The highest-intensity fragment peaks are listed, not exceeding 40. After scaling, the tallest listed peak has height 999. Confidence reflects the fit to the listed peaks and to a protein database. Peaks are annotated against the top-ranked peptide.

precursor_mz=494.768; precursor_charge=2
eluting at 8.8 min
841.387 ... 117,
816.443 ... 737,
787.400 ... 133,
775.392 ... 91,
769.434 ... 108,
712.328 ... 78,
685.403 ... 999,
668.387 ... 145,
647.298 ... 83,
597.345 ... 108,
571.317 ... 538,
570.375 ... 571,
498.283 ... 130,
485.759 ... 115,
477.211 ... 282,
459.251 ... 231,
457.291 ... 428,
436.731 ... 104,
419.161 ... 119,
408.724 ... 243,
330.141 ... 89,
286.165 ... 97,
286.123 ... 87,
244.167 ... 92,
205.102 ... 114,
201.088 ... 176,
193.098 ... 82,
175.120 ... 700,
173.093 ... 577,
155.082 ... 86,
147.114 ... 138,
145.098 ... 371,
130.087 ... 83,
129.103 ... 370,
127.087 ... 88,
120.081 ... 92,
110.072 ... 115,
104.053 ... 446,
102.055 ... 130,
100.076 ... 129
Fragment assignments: y1+ +K (147.114); y2+ +P (244.167); y4+ +GR (457.291); y5+ +L (570.375); y6+ +D (685.403); y7+ +M (816.443); y7++ (408.724); y8++ +T (459.251); b2+ +AT (173.093); b4+ +MD (419.161); y1-H2O+ (129.103); y1-NH3+ (130.087); b2-H2O+ (155.082); b3-H2O+ (286.123); a2+ (145.098); p-H2O++ (485.759); imm(M) (104.053)
First choice: ATMDLGRPK
Chance of being right: 99%
Theoretical neutral mass: 987.5172 Da | Protein match: Bifunctional protein PyrR (pyrR, A0A8S0X6W9) | Protein positions: 120-128 | Peptide ends: one end was not made by the enzyme

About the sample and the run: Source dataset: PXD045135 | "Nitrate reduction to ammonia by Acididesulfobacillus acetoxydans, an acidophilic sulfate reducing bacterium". Organism(s): Acididesulfobacillus acetoxydans. The sample: strain: DSM 29876; material: cells; medium: anoxic basal medium with glycerol and yeast extract; time: mid-exponential phase; treatment: nitrate as electron acceptor (20 mM nitrate). For digestion, trypsin was used. Measured on Orbitrap Exploris 480 (HCD).